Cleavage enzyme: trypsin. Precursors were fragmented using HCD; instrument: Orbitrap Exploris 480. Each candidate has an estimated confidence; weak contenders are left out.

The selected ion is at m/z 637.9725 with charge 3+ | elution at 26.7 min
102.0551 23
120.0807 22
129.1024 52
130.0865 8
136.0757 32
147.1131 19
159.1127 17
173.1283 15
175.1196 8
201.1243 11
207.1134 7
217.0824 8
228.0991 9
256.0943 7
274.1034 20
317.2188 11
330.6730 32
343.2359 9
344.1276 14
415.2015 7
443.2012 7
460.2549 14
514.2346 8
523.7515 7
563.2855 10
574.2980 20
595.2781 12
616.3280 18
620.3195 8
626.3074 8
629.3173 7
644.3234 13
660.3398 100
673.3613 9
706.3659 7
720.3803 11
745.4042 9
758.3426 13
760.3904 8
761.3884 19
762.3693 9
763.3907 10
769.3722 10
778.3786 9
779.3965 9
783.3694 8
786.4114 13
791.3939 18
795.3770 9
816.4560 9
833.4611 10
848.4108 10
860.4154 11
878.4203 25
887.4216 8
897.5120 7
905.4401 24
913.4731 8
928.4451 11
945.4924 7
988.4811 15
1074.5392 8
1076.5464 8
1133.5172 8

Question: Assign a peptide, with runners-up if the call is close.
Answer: DGTLKEFSEGSTPMDVAK
Probability correct: 99%

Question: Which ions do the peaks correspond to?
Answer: {"147.1131": "y1", "317.2188": "y3", "159.1127": "y3^2+", "563.2855": "y5", "660.3398": "y6", "330.6730": "y6^2+", "761.3884": "y7", "848.4108": "y8", "905.4401": "y9", "274.1034": "b3", "644.3234": "b6", "791.3939": "b7", "878.4203": "b8", "129.1024": "y1-18", "130.0865": "y1-17", "201.1243": "y2-17", "887.4216": "y9-18", "256.0943": "b3-18", "860.4154": "b8-18", "1133.5172": "b11-18", "616.3280": "a6", "217.0824": "internal-SE", "343.2359": "internal-TLK", "344.1276": "internal-PMD", "514.2346": "internal-PMDVA", "102.0551": "imm(E)", "120.0807": "imm(F)"}

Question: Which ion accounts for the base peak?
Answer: The signal at m/z 660.3398 is annotated y6: the last 6 residues (PMDVAK), charge 1+.

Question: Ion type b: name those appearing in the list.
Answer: b3, b6, b7 and b8.

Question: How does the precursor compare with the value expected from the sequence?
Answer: From the calculated m/z, 637.9717, an error of +1.3 ppm follows.

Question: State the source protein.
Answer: Threonine--tRNA ligase (thrS, F0RHF8, Cellulophaga lytica), residues 8 to 25.